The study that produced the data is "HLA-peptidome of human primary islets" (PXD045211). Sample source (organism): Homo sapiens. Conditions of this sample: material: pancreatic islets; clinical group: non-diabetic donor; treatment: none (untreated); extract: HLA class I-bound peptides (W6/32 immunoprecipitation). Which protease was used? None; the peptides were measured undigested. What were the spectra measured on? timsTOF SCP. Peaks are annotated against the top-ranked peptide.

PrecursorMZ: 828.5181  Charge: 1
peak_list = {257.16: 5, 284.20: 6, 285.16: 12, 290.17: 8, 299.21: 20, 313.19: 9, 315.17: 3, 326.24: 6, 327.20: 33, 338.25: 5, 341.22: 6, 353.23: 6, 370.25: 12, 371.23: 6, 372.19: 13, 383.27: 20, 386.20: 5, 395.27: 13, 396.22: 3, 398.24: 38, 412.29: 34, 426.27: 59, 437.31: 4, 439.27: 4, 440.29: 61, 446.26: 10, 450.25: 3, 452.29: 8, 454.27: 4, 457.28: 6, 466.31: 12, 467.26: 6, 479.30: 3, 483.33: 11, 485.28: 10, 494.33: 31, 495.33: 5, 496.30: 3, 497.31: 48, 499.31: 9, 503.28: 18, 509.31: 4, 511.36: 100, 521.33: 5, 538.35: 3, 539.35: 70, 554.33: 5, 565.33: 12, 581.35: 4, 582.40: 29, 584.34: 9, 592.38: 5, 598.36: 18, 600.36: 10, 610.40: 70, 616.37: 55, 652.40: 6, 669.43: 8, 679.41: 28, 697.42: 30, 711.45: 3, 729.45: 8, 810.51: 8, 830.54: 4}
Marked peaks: 284.20 [internal-LLG], 285.16 [internal-GGVA], 290.17 [y3], 315.17 [internal-GVAS], 326.24 [b3], 327.20 [internal-LGGV], 341.22 [internal-LLGG], 371.23 [y4-H2O], 383.27 [b4], 412.29 [a5], 440.29 [b5], 446.26 [y5], 485.28 [y6-H2O], 503.28 [y6], 511.36 [a6], 539.35 [b6], 582.40 [a7], 592.38 [b7-H2O], 598.36 [y7-H2O], 610.40 [b7], 616.37 [y7], 669.43 [a8], 679.41 [b8-H2O], 697.42 [b8], 711.45 [y8-H2O], 729.45 [y8], 810.51 [parent-H2O]
Plausible peptides:
1. VLLGGVASL (secure, 98%)
Formula: C38H69N9O11
Calculated monoisotopic mass: 827.5117 Da
Error: -1.0 ppm
From protein: Protein CutA (CUTA, O60888)
Protein's organism: Homo sapiens
Precursor neutral mass: 827.511 Da